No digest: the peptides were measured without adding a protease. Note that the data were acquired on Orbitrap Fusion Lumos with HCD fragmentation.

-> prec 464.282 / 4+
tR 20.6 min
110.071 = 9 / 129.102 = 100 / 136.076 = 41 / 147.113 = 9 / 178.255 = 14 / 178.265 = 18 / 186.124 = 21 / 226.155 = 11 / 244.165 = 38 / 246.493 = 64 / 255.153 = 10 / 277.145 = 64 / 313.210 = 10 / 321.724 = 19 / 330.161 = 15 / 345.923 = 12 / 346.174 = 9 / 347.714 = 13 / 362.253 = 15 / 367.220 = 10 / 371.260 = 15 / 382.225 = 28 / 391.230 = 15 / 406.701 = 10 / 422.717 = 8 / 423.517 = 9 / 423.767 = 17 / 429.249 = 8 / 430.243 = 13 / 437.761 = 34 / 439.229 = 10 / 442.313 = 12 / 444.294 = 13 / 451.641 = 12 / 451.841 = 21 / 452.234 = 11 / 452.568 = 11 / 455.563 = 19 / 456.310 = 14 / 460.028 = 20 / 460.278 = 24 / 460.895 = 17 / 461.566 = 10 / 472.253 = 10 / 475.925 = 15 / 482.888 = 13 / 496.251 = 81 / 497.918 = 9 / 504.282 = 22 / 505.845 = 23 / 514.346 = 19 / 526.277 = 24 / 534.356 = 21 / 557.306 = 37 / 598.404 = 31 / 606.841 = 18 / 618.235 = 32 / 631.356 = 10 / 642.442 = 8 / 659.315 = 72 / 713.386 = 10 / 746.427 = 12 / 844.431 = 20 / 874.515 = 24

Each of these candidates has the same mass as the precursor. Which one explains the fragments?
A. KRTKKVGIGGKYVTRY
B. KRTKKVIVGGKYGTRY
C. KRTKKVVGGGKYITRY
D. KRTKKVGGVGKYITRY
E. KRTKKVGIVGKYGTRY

Choice E, KRTKKVGIVGKYGTRY.

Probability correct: 99%
Interpreted peaks:
* 136.076 = immonium Y
* 313.210 = b5-NH3++
* 321.724 = b5++
* 330.161 = y5++
* 362.253 = b6-H2O++
* 371.260 = b6++
* 422.717 = y7++
* 439.229 = y3+
* 456.310 = b8++
* 460.028 = parent-NH3++++
* 460.278 = parent-NH3++++ 13C
* 472.253 = y8++
* 496.251 = y4+
* 505.845 = b9++
* 514.346 = b4+
* 534.356 = b10++
* 557.306 = y10++
* 598.404 = b11++
* 606.841 = y11++
* 642.442 = b5+
* 659.315 = y5+
* 844.431 = y7+